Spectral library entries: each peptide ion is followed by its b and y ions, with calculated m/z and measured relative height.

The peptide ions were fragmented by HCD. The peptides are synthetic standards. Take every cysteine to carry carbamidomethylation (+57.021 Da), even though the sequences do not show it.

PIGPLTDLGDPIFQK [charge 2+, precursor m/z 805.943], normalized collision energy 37
147.113 120 y1
211.144 420 b2
268.166 340 b3
275.171 160 y2
365.218 40 b4
422.240 519 y3
478.302 70 b5
535.324 50 y4
632.377 999 y5
672.364 10 y12²⁺
694.377 130 b7
747.404 40 y6
804.425 130 y7
807.461 20 b8
864.483 30 b9
917.509 110 y8
979.509 240 b10
1032.536 100 y9
1133.584 130 y10
1189.646 20 b12
1246.668 40 y11
1343.721 20 y12
1400.742 70 y13

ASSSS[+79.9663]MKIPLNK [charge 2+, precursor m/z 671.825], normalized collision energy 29
147.113 220 y1
159.076 100 b2
261.156 310 y2
374.240 50 y3
471.293 999 y4
505.759 40 y8²⁺
584.377 160 y5
592.791 110 y10²⁺
636.307 70 y11²⁺
712.472 100 y6
759.274 120 b7
843.512 120 y7
872.358 390 b8
1082.495 40 b10

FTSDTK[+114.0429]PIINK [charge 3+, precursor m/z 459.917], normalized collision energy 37
131.081 30 y2²⁺
147.113 380 y1
244.166 50 y4²⁺
249.123 240 b2
261.156 799 y2
292.692 130 y5²⁺
374.240 649 y3
451.182 50 b4
464.285 20 y7²⁺
487.324 190 y4
552.230 60 b5
584.377 999 y5
826.515 40 y6
927.562 20 y7

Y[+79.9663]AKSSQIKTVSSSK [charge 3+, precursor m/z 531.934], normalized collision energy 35
147.113 260 y1
234.145 240 y2
315.074 40 b2
321.177 160 y3
368.714 90 y7²⁺
408.209 490 y4
443.169 170 b3
507.277 260 y5
530.201 90 b4
532.801 40 y10²⁺
544.263 130 b9²⁺
576.317 230 y11²⁺
593.797 30 b10²⁺
608.325 999 y6
617.233 140 b5
637.313 20 b11²⁺
640.364 120 y12²⁺
675.883 30 y13²⁺
680.829 10 b12²⁺
736.420 470 y7
745.292 450 b6
849.504 110 y8
858.376 290 b7
986.471 50 b8
1151.627 10 y11

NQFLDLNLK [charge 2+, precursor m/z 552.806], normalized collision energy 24
147.113 50 y1
243.109 589 b2
260.197 30 y2
374.240 40 y3
390.177 200 b3
487.324 80 y4
495.785 40 y8²⁺
503.261 20 b4
602.351 260 y5
618.288 10 b5
715.435 430 y6
845.415 10 b7
862.503 999 y7
958.499 10 b8

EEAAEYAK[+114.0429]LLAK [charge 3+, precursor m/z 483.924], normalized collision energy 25
147.113 320 y1
218.150 669 y2
222.663 30 y4²⁺
259.092 130 b2
330.130 50 b3
331.234 420 y3
343.732 330 y5²⁺
379.250 440 y6²⁺
401.167 50 b4
444.318 649 y4
460.782 999 y7²⁺
525.303 370 y8²⁺
530.209 100 b5
560.822 619 y9²⁺
596.340 889 y10²⁺
652.330 50 b11²⁺
686.456 569 y5
693.273 60 b6
757.493 569 y6
764.310 30 b7
920.556 430 y7
1049.599 130 y8

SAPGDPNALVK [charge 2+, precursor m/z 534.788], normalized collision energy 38
147.113 300 y1
159.076 140 b2
246.181 190 y2
321.203 30 y6²⁺
359.265 100 y3
430.302 90 y4
455.753 589 y9²⁺
544.345 40 y5
641.398 999 y6
756.425 180 y7
813.446 629 y8
910.499 170 y9

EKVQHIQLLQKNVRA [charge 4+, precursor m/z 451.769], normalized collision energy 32
230.137 10 y4²⁺
246.156 90 y2
258.145 10 b2
294.185 90 y5²⁺
345.224 310 y3
357.213 20 b3
358.214 30 y6²⁺
394.915 20 y10³⁺
432.240 80 b7²⁺
440.602 160 y11³⁺
459.267 999 y4
471.298 100 y8²⁺
483.288 40 y12³⁺
488.782 90 b8²⁺
516.311 190 y13³⁺
535.327 180 y9²⁺
545.324 30 b9²⁺
559.009 40 y14³⁺
587.362 460 y5
591.870 170 y10²⁺
609.354 10 b10²⁺
622.331 70 b5
660.399 190 y11²⁺
715.421 260 y6
724.428 20 y12²⁺
735.415 20 b6
828.505 100 y7
863.473 10 b7
941.589 50 y8
1069.648 40 y9